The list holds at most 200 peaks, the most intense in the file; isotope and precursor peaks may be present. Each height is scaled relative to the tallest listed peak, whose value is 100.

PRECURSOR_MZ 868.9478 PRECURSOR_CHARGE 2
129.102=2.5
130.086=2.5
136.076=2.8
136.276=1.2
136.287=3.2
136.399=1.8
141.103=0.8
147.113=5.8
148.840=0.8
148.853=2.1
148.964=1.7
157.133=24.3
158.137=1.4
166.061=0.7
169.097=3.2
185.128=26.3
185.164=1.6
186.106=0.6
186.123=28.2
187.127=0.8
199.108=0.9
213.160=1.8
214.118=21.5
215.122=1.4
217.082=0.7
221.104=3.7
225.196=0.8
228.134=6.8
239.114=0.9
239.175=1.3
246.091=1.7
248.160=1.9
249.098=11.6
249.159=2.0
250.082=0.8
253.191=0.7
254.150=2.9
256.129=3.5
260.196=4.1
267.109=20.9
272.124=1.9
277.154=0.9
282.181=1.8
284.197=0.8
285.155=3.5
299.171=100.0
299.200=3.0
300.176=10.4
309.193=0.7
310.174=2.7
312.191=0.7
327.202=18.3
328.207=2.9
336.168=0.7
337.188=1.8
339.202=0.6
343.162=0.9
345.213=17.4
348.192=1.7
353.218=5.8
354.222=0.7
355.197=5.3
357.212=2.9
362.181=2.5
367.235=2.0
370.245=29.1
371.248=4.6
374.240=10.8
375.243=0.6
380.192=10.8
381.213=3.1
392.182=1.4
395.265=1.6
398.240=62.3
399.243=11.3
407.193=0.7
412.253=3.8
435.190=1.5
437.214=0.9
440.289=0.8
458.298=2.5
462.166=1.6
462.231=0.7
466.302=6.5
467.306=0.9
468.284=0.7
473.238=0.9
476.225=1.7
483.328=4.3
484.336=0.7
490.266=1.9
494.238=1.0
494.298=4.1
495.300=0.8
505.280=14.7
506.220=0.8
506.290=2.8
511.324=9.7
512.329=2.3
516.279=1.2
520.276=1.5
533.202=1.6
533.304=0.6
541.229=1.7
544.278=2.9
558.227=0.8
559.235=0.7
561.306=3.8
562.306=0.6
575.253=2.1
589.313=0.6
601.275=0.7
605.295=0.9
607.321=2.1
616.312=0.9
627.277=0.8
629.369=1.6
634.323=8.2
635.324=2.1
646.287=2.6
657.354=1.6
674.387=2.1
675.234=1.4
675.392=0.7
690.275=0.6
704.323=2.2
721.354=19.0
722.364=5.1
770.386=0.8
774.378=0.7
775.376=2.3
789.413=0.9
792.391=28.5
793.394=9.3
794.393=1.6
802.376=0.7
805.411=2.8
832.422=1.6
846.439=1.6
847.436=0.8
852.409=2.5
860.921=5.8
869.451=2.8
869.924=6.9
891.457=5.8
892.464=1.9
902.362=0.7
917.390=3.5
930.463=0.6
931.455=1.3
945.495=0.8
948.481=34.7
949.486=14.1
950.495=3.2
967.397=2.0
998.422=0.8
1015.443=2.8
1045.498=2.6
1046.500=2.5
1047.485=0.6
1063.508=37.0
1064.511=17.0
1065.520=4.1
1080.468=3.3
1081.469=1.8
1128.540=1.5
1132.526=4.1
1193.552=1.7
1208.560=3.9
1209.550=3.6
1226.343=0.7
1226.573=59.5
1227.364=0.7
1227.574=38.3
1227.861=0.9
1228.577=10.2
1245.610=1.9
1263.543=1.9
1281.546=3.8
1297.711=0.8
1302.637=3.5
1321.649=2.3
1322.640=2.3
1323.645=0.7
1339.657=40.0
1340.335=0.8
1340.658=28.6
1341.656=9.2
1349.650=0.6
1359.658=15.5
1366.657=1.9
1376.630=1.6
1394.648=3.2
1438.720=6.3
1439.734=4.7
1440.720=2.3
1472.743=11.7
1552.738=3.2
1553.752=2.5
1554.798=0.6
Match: AINVLYDGVASEMNLK
ID confidence: 99%
Other possibilities: -
Elemental formula: C76H125N19O25S
Matched intensity: 74%
Backbone bonds with an ion: 14 of 15
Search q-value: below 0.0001
Protein match: D-3-phosphoglycerate dehydrogenase (Pden_0814, A1B082)
Protein's organism: Paracoccus denitrificans
Measured neutral mass: 1735.881 Da
Order taken from the database: A1-I2
Interpreted peaks:
129.102	y1-H2O
130.086	y1-NH3
136.076	imm(Y)
147.113	y1
157.133	a2
158.137	a2 isotope
185.128	b2
185.164	internal VL-CO
186.123	internal NV-CO
187.127	internal NV-CO isotope
213.160	internal VL
214.118	internal NV
215.122	internal NV isotope
217.082	internal SE
228.134	internal IN
246.091	internal MN
249.159	internal LY-CO
260.196	y2
272.124	internal DGV
277.154	internal LY
299.171	b3
300.176	b3 isotope
327.202	internal INV
328.207	internal INV isotope
343.162	internal DGVA
357.212	y3-NH3
370.245	a4
371.248	a4 isotope
374.240	y3
375.243	y3 isotope
381.213	b4-NH3
392.182	internal LYD
398.240	b4
399.243	b4 isotope
435.190	internal YDGV
440.289	internal INVL
462.166	internal SEMN
483.328	a5
484.336	a5 isotope
490.266	internal NVLY
494.298	b5-NH3
495.300	b5-NH3 isotope
505.280	y4
511.324	b5
512.329	b5 isotope
616.312	y5-H2O
634.323	y5
635.324	y5 isotope
657.354	b6-NH3
674.387	b6
675.392	b6 isotope
704.323	y6-NH3
721.354	y6
722.364	y6 isotope
774.378	y7-H2O
789.413	b7
792.391	y7
793.394	y7 isotope
794.393	y7 2nd isotope
846.439	b8
847.436	b8 isotope
891.457	y8
892.464	y8 isotope
930.463	y9-H2O
931.455	y9-NH3
945.495	b9
948.481	y9
949.486	y9 isotope
950.495	y9 2nd isotope
1045.498	y10-H2O
1046.500	y10-H2O isotope
1063.508	y10
1064.511	y10 isotope
1065.520	y10 2nd isotope
1208.560	y11-H2O
1226.573	y11
1227.574	y11 isotope
1228.577	y11 2nd isotope
1321.649	y12-H2O
1339.657	y12
1340.658	y12 isotope
1341.656	y12 2nd isotope
1438.720	y13
1439.734	y13 isotope

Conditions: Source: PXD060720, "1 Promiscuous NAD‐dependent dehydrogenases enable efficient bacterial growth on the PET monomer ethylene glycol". Sample species: Paracoccus denitrificans SD1. Protein digestion was performed with trypsin. The mass spectrometer used was Orbitrap Exploris 480, with HCD as the fragmentation method.